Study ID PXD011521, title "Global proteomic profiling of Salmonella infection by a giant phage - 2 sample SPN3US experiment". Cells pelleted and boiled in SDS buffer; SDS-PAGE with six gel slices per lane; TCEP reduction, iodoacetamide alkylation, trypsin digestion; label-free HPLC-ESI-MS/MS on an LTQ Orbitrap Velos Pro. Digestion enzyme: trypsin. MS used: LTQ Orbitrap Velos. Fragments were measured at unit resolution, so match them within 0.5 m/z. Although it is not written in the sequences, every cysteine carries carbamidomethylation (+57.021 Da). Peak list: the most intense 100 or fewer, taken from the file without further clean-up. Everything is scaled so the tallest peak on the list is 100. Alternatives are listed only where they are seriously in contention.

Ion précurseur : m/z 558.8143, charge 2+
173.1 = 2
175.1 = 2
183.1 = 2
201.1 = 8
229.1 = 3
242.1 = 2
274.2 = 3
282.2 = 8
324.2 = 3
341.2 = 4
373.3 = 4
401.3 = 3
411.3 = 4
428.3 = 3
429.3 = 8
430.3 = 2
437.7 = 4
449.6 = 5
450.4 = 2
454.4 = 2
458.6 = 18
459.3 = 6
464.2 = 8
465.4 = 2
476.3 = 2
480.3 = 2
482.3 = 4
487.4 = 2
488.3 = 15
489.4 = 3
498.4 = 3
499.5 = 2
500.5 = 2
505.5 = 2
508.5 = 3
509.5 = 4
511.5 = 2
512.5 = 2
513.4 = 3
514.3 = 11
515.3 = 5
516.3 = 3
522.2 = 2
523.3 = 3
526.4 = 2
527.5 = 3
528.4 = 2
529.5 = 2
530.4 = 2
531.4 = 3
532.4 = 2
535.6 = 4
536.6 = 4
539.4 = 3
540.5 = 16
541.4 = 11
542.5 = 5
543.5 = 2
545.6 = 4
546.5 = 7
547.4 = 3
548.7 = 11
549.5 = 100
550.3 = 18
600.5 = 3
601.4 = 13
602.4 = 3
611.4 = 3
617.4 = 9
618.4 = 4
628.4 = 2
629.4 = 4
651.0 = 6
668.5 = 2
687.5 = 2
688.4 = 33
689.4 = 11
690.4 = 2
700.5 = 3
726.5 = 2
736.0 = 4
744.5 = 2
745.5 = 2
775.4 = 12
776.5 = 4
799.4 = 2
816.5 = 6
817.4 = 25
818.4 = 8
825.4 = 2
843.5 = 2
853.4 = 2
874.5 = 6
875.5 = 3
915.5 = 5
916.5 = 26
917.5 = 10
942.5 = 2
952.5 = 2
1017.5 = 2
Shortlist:
1. VTVQ(+0.98)SLDVVR, probability 98%
Elemental formula: C48H85N13O17 | Intensity explained: 52% | Bond coverage: 9 of 9 | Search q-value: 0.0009 | Order taken from the database: none
Identified fragments: y1 = 175.1, y2 = 274.2, y3 = 373.3, y4 = 488.3, y5 = 601.4, y6 = 688.4, y7 = 817.4, y8 = 916.5, y9 = 1017.5, b2 = 201.1, b4 = 429.3, b6 = 629.4, b7 = 744.5, b8 = 843.5, b9 = 942.5, y7-H2O = 799.4, b3-H2O = 282.2, b4-H2O = 411.3, b5-H2O = 498.4, b6-H2O = 611.4, b7-H2O = 726.5, b8-H2O = 825.4, a2 = 173.1, a4 = 401.3, precursor-H2O++ = 549.5, b4 isotope = 430.3, y4 isotope = 489.4, y5 isotope = 602.4, y6 isotope = 689.4, y7 isotope = 818.4, y8 isotope = 917.5